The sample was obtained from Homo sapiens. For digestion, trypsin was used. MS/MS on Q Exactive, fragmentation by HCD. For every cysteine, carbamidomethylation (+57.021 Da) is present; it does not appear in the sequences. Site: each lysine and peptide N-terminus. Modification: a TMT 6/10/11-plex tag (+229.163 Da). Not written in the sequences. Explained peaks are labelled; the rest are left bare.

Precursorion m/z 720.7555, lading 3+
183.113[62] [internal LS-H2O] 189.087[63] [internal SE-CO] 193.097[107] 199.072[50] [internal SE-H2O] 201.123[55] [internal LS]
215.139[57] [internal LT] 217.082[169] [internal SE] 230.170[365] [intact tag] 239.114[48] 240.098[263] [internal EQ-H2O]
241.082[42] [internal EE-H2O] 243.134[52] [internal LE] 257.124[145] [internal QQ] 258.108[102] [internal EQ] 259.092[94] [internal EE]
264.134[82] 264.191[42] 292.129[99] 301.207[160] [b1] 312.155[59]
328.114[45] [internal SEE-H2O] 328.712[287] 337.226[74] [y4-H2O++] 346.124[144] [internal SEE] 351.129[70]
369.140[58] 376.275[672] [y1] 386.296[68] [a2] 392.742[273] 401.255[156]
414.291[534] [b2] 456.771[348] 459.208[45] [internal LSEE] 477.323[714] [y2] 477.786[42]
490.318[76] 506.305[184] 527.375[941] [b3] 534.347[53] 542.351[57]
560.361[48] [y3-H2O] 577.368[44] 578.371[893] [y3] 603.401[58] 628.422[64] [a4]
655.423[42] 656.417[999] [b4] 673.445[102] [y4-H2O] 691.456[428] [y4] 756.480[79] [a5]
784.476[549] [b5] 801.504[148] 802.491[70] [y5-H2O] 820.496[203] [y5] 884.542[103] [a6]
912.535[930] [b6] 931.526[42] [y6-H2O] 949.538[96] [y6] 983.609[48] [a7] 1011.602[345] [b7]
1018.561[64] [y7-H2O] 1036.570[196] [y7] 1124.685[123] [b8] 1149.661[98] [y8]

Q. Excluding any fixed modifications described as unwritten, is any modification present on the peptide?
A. No reportable modification.

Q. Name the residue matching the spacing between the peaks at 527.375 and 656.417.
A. Delta = 129.042; match: glutamate (E) (residue mass 129.043).

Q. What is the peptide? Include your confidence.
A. AILEQQVLSEELTTK
Match probability: 99%
Could also be: -